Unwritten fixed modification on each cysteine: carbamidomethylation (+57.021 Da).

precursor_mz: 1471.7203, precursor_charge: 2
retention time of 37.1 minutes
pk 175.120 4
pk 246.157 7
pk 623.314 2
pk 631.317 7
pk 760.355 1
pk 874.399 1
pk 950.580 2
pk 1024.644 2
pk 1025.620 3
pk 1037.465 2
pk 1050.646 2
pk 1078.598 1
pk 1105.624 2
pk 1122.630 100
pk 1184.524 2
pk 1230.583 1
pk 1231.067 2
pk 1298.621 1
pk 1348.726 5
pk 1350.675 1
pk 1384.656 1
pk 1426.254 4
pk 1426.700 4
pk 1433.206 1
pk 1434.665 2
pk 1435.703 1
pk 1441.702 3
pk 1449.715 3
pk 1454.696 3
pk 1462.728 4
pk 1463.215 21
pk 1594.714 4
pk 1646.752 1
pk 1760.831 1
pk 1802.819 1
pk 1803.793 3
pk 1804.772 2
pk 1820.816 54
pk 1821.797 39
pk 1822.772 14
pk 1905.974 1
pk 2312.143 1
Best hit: LIQGAPTIRGDPECHLFYNEQQEAR (prob. 0.99)
Mods: only the fixed ones; Molecular formula: C127H196N38O41S; Calculated mass: 2941.4141 Da; Precursor error: +4.1 ppm; Intensity explained: 71%; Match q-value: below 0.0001; Source protein: Insulin-like growth factor-binding protein 2 (IGFBP2, P18065); Position in protein: 293-317
Explained peaks: y1 = 175.120, y2 = 246.157, y5 = 631.317, y6 = 760.355, y7 = 874.399, b9 = 950.580, y8 = 1037.465, b11 = 1122.630, y9 = 1184.524, y20++ = 1230.583, b13 = 1348.726, b24++ = 1384.656, y11 = 1434.665, parent-H2O++ = 1462.728, parent-NH3++ = 1463.215, y12 = 1594.714, y14-H2O = 1802.819, y14-NH3 = 1803.793, y14 = 1820.816, b17 = 1905.974, b20 = 2312.143

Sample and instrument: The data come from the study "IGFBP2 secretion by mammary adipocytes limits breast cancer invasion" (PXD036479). The sample was taken from Homo sapiens. Sample details: material: conditioned medium; extract: GFP-trap immunoprecipitation after DTBP cross-linking. enzyme=trypsin. Instrument: Q Exactive HF (fragmentation by HCD).